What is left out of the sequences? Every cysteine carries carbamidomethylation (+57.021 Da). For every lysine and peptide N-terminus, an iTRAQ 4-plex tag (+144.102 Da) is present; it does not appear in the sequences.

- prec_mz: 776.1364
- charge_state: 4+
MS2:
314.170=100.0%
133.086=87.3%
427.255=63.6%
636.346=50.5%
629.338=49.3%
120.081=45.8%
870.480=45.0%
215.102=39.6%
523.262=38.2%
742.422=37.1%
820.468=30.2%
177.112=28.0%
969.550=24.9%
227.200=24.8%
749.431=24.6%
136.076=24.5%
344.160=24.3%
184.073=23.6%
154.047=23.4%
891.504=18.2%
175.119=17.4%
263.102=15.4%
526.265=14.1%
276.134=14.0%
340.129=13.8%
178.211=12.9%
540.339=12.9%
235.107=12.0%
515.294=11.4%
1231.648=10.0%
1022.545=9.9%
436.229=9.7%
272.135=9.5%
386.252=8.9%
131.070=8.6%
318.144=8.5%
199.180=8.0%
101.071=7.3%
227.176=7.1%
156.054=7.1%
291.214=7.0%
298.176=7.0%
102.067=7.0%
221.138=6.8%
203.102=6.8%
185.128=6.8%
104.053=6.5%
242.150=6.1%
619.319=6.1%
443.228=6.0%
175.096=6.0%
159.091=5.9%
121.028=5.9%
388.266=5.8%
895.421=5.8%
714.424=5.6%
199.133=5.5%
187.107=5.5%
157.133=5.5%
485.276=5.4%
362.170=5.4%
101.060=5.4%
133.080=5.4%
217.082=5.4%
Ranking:
#1 IQENLQVFDFQLSEEDMAAILSFNR	low
#2 IQENIQVFDFQLSEEDMAAILSFNR	low
Precursor neutral mass: 3100.516 Da
Peak annotations (first sequence): 101.07: immonium Q, 104.05: immonium M, 120.08: immonium F, 175.12: y1, 272.14: y2-17, 362.17: int(VFD), 386.25: b2, 436.23: y3, 515.29: b3, 523.26: y4, 619.32: y5-17, 629.34: b4, 636.35: y5, 714.42: a5, 742.42: b5, 749.43: y6, 820.47: y7, 870.48: b6, 891.50: y8, 969.55: b7, 1022.55: y9, 1231.65: b9

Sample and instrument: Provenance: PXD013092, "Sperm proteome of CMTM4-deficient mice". Species sampled: Mus musculus. Conditions of this sample: material: sperm; itraq mix: Cmtm4 knockout and wild type. Enzymatic digestion was performed using trypsin. Note that the instrument was Q Exactive.